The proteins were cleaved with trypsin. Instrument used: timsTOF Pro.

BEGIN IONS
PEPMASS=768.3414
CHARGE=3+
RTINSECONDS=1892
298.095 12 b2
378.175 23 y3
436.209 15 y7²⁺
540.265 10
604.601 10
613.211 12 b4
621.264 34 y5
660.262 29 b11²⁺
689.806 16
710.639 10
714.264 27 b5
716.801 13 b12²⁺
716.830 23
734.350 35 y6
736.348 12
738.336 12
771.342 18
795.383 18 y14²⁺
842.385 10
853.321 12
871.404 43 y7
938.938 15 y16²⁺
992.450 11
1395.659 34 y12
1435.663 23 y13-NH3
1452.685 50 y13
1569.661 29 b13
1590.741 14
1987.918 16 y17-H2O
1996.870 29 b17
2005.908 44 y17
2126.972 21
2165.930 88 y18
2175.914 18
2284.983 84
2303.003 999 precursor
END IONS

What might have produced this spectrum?
HC[Carbamidomethyl]EWTHGPGEQLHIQDAC[Carbamidomethyl]K
Match confidence: 99%